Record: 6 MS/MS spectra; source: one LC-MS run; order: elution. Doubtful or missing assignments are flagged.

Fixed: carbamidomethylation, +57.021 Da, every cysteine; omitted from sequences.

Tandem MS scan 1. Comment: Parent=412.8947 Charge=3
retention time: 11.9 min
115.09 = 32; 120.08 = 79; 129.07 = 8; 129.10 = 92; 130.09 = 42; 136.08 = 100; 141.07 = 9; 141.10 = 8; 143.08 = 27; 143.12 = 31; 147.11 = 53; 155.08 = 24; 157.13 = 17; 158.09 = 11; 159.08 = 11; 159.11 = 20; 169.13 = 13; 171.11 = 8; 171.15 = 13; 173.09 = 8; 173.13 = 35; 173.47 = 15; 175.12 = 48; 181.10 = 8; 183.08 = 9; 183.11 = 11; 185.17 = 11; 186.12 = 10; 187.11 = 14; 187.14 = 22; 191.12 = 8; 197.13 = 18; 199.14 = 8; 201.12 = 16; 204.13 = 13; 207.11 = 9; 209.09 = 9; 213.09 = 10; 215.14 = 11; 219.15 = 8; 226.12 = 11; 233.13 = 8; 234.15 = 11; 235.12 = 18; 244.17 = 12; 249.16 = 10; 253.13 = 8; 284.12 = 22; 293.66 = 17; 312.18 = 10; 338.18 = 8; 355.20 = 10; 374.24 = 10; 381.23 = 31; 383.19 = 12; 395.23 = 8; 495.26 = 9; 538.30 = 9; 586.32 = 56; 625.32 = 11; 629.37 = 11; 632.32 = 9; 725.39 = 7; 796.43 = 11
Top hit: AAGIQSGSALPHK - speculative, 25% / VTPYISMAGIGK - speculative, 15%
The fragments do not clearly separate these candidates.
Precursor neutral mass: 1235.662 Da
Peak labels, assuming the first:
y1-H2O	129.10
y1	147.11
y1-NH3	130.09
a2	115.09
y3	381.23
b2	143.08
y8	796.43
y3 2+	191.12

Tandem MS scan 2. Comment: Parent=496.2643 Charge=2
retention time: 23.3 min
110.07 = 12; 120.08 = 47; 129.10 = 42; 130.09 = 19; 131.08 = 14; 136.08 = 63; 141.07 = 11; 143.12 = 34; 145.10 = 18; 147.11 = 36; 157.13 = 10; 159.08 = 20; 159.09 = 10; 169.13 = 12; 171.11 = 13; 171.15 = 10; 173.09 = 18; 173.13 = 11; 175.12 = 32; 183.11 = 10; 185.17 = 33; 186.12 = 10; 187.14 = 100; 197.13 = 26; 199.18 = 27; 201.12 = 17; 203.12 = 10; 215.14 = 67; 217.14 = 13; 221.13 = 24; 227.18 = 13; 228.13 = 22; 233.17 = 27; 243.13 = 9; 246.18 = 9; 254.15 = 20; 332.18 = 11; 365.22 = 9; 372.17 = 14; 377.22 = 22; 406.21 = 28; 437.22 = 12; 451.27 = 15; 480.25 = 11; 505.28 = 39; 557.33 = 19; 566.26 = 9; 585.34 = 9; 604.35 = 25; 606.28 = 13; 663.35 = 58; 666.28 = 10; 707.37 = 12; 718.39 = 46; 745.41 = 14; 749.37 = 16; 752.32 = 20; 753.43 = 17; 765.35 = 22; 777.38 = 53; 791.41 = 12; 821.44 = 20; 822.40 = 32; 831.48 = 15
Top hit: no confident match
Precursor neutral mass: 990.514 Da

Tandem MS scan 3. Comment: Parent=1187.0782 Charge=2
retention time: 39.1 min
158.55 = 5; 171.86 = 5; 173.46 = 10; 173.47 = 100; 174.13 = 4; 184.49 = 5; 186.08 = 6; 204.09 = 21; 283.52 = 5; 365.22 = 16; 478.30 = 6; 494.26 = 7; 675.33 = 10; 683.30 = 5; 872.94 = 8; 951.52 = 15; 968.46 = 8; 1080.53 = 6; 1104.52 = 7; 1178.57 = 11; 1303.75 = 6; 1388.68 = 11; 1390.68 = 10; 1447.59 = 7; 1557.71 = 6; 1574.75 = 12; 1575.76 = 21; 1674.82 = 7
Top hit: no confident match
Precursor neutral mass: 2372.142 Da

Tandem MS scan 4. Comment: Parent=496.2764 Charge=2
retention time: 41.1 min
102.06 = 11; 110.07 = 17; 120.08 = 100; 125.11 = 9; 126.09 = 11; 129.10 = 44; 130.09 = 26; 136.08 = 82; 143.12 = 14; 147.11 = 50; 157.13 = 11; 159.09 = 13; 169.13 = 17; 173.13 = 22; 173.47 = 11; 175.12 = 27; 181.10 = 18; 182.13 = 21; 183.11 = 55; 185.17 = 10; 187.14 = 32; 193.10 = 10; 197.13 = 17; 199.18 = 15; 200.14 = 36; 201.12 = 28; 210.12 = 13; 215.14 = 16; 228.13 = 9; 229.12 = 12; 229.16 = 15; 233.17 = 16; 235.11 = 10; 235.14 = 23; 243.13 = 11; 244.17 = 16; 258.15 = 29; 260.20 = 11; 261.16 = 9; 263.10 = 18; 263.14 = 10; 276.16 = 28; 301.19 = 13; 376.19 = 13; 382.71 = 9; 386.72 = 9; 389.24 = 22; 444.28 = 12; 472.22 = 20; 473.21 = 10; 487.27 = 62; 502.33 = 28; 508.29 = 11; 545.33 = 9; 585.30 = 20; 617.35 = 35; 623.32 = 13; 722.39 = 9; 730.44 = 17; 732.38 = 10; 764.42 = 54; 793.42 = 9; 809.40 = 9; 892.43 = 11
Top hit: QVFDELLK - fair, 80%
Precursor neutral mass: 990.538 Da
Peak labels:
F immonium	120.08
parent-H2O 2+	487.27
y6	764.42
y1	147.11
y1-H2O	129.10
a2	200.14
y5	617.35
y4	502.33
y1-NH3	130.09
b4-H2O	472.22
b2-H2O	210.12
y2	260.20
E immonium	102.06
b4-NH3	473.21
y6 2+	382.71
b2	228.13

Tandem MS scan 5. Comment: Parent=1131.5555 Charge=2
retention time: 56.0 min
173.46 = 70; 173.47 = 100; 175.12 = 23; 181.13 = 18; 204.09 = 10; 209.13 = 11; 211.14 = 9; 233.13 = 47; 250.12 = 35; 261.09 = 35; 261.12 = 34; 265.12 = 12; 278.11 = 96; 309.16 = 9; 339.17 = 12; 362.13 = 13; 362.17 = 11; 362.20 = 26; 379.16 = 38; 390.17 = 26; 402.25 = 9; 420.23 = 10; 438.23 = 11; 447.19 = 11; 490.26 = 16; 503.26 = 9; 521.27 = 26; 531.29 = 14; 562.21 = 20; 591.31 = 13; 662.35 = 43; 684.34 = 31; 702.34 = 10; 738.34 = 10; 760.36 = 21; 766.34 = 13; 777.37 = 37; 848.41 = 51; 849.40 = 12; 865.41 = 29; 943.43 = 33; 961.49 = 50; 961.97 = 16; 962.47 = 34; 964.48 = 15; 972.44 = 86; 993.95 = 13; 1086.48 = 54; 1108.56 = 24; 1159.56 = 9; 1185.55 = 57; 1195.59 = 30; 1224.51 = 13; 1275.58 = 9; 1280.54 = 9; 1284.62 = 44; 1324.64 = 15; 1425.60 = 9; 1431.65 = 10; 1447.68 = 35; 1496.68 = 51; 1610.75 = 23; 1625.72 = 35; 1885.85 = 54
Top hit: none found
Precursor neutral mass: 2261.096 Da

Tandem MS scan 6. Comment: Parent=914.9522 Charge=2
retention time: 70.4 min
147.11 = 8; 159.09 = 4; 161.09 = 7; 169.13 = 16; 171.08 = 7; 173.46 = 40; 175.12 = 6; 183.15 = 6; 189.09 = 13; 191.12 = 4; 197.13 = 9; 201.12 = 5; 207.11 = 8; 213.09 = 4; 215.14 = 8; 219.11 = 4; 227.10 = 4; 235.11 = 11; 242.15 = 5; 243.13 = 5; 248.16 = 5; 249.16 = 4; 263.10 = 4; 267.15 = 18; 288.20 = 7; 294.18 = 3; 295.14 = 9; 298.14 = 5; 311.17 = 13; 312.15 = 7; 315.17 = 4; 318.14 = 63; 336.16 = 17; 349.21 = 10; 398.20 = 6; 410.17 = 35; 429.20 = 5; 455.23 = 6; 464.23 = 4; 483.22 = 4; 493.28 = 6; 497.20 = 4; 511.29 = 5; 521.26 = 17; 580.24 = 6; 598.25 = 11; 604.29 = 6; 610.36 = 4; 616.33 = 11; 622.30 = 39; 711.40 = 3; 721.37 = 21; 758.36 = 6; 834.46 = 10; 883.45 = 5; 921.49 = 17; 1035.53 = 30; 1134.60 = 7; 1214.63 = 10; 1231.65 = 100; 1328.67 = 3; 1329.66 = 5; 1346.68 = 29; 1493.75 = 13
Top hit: no confident match
Precursor neutral mass: 1827.890 Da

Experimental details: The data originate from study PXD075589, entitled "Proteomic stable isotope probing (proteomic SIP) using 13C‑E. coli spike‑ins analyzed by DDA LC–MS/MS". Conditions of this sample: organism: mouse gut microbiome with Escherichia coli spike-in; material: feces peptides spiked with E. coli peptides; treatment: 13C-labeled E. coli peptide spike-in; dose: 2 atom% 13C. Digestion was done with trypsin. Acquisition details: instrument Orbitrap Fusion, fragmentation HCD.